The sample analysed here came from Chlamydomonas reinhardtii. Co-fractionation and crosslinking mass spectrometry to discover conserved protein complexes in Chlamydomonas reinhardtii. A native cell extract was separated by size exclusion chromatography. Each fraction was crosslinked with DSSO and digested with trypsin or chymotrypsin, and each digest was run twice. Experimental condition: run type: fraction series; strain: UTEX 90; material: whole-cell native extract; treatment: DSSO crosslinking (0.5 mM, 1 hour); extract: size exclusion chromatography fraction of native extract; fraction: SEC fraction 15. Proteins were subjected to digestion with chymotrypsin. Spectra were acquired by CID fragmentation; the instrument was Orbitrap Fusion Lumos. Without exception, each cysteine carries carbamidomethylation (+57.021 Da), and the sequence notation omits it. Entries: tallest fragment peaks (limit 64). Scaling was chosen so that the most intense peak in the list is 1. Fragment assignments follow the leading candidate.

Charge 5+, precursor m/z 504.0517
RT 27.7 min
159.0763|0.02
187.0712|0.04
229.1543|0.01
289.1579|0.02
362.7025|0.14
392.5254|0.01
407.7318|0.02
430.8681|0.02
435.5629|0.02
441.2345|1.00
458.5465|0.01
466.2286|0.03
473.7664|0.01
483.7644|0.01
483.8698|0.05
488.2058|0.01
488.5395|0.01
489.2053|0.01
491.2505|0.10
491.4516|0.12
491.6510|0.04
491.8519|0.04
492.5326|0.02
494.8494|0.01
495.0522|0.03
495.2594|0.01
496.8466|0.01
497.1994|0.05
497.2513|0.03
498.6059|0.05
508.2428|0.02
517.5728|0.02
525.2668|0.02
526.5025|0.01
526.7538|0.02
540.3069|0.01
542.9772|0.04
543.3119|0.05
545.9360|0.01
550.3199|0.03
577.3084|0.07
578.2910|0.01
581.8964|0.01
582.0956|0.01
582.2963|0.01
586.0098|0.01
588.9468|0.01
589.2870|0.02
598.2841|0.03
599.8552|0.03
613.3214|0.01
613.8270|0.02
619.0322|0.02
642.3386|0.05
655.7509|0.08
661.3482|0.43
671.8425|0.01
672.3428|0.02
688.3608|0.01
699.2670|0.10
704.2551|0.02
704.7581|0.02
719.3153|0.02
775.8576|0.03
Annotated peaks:
362.7025 y(7)++
392.5254 b(9)+++
430.8681 b(10)+++
483.7644 y(9)++
491.2505 precursor-CH4SO^5
491.4516 precursor-CH4SO^5 isotope
491.6510 precursor-CH4SO^5 2nd isotope
491.8519 precursor-CH4SO^5 3rd isotope
508.2428 y(5)-NH3
517.5728 b(12)+++
525.2668 y(5)
540.3069 y(10)++
598.2841 b(14)+++
613.8270 y(11)++
719.3153 b(11)++
775.8576 b(12)++
Peptide: RKEPNFKCDDM[+15.9949]IIEAKKGSSF (good)
Theoretical neutral mass: 2515.2199 Da
Bond coverage: 6 of 20
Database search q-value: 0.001
Species: Chlamydomonas reinhardtii
Neutral mass: 2515.222 Da